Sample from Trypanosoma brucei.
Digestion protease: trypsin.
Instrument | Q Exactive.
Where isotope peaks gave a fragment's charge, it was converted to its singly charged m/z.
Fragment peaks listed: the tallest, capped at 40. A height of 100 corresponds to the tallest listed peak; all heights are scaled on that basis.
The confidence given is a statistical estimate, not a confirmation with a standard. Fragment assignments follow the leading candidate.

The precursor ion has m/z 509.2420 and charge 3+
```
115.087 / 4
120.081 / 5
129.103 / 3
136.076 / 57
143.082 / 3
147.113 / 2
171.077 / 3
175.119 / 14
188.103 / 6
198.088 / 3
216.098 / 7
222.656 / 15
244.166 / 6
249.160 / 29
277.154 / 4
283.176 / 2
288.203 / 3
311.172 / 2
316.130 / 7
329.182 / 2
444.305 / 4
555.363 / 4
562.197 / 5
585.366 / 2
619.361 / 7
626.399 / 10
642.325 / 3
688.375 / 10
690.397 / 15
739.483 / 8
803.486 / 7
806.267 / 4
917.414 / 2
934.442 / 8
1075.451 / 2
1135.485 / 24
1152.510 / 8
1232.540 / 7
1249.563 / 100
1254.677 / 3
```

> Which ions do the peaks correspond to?
136.08 (immonium Y), 175.12 (y1), 222.66 (y3(2+)), 249.16 (a2), 277.15 (b2), 316.13 (internal PW(+31.99)), 444.31 (y3), 562.20 (internal PW(+31.99)MD), 688.38 (y5), 806.27 (internal PW(+31.99)MDED), 917.41 (y7-17), 934.44 (y7), 1135.49 (y8-17), 1152.51 (y8), 1232.54 (y9-17), 1249.56 (y9)

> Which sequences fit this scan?
YLPW(+31.99)MDEDIRR (0.90)

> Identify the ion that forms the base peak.
m/z: 1249.563 | Ion: y9 | Description: the last 9 residues (PWMDEDIRR), charge 1+

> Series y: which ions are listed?
y1, y3, y5, y7, y8 and y9.